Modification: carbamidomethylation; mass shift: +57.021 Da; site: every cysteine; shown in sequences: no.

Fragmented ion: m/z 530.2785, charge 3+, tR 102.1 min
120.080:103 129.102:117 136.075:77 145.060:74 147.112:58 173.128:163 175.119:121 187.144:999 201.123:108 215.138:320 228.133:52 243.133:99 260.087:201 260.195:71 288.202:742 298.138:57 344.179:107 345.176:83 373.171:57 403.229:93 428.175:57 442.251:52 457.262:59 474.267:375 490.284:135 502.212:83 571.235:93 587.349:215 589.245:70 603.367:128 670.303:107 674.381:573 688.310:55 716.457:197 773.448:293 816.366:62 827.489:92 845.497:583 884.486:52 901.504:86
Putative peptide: SGDIESVQVSIADLR - 99%
Molecular formula: C66H113N19O26; Calculated mass: 1587.8104 Da; Error: +2.0 ppm; Share of listed intensity explained: 60%; Backbone bonds with an ion: 13 of 14; From protein: Electron transfer flavoprotein subunit alpha (BATR1942_12020, A0ABM5LZP2); Location: 170-184; Neutral mass: 1587.814 Da
Assigned peaks:
y1 +R: 175.12
y2 +L: 288.20
y3 +D: 403.23
y4 +A: 474.27
y5 +I: 587.35
y6 +S: 674.38
y7 +V: 773.45
y8 +Q: 901.50
b2 +SG: 145.06
b3 +D: 260.09
b4 +I: 373.17
b5 +E: 502.21
b6 +S: 589.25
b7 +V: 688.31
b8 +Q: 816.37
y8-NH3: 884.49
y8-H2O 2+: 442.25
b6-H2O: 571.24
b7-H2O: 670.30
a4: 345.18
int. SI-CO: 173.13
int. SI: 201.12
int. IE-CO: 215.14
int. VQ: 228.13
int. IE: 243.13

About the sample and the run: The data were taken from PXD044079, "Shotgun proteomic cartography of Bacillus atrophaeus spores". Material from Bacillus atrophaeus ATCC 9372 was analysed. Sample conditions: strain: ATCC 9372; material: spores; extract: SDS-PAGE single band, trypsin digest. The digesting enzyme was trypsin. Measured on Q Exactive HF.